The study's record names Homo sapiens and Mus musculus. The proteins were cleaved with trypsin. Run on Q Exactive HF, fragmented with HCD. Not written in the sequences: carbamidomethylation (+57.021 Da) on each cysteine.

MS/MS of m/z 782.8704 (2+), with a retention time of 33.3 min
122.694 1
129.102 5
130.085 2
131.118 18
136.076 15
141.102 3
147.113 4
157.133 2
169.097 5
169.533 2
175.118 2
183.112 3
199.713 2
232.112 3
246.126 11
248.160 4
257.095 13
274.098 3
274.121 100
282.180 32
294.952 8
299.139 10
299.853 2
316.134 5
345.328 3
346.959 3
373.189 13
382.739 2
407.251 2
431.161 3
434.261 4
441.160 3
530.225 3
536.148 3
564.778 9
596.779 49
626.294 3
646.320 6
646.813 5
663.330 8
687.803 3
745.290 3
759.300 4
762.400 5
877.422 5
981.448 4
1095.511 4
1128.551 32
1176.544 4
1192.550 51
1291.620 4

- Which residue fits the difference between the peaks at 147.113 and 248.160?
  Gap 101.047: threonine (T), residue mass 101.048.

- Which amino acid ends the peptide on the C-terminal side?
  It is lysine (K).

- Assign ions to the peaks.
  274.121 → b2
1192.550 → y11
596.779 → y11 2+
1128.551 → y11-CH4SO
373.189 → b3
246.126 → a2
564.778 → y11-CH4SO 2+
663.330 → y6
877.422 → y8
762.400 → y7
169.097 → internal PA
316.134 → internal PAM(+15.99)
129.102 → y1-H2O
147.113 → y1
1291.620 → y12
248.160 → y2
434.261 → y4
141.102 → internal PA-CO
431.161 → internal PAM(+15.99)N(+0.98)
530.225 → internal PAM(+15.99)N(+0.98)V
130.085 → y1-NH3

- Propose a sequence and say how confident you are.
  LCVPAM(+15.99)N(+0.98)VNDSVTK
Confidence: confident

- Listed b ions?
  b2 and b3.

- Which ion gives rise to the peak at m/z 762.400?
  The signal at m/z 762.400 corresponds to y7, namely the last 7 residues (VNDSVTK), charge 1+.

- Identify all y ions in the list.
  y1, y2, y4, y6, y7, y8, y11 and y12.